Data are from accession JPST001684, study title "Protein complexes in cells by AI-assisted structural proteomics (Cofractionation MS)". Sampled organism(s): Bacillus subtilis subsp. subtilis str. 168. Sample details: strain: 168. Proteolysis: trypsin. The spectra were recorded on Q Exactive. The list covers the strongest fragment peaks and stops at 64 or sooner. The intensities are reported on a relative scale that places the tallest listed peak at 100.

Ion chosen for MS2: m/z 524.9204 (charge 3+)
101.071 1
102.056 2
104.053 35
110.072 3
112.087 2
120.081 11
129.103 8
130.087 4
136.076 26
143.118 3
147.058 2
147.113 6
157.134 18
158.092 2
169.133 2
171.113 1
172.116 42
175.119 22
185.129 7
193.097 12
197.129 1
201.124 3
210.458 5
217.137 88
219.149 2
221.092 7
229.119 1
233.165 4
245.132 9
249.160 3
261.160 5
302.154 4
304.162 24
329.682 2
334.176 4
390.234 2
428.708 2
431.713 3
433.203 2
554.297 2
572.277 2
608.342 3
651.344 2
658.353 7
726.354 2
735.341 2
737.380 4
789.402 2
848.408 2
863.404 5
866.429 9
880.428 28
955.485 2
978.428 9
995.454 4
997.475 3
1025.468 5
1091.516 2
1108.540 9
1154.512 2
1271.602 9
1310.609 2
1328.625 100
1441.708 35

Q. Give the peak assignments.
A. 175.12 = y(1) +R, 304.16 = y(2) +E, 433.20 = y(3) +E, 880.43 = y(6) +QYR, 995.45 = y(7) +D, 1108.54 = y(8) +I, 1271.60 = y(9) +Y, 1328.63 = y(10) +G, 1441.71 = y(11) +L, 245.13 = b(2) +ML, 302.15 = b(3) +G, 158.09 = y(1)-NH3, 572.28 = y(4)-NH3, 735.34 = y(5)-NH3, 863.40 = y(6)-NH3, 431.71 = y(6)-H2O^2+, 978.43 = y(7)-NH3, 1091.52 = y(8)-NH3, 1310.61 = y(10)-H2O, 217.14 = a(2), 143.12 = internal-LG-CO, 171.11 = internal-LG, 193.10 = internal-GY-CO, 201.12 = internal-ID-CO, 221.09 = internal-GY, 229.12 = internal-ID, 334.18 = internal-LGY, 101.07 = imm. Q, 102.06 = imm. E, 104.05 = imm. M, 112.09 = imm. R-NH3, 136.08 = imm. Y

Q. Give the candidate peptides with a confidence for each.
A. MLGYIDQYREER
Conf.: 99%

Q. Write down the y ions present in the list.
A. y1, y2, y3, y6, y7, y8, y9, y10 and y11.

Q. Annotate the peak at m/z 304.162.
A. What appears at m/z 304.162 is y(2), namely the last 2 residues (ER), charge 1+.

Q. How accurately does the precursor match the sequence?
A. From the calculated m/z, 524.9207, an error of -0.5 ppm follows.

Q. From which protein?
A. Threonylcarbamoyladenosine tRNA methylthiotransferase MtaB (mtaB, P54462), residues 105 to 116.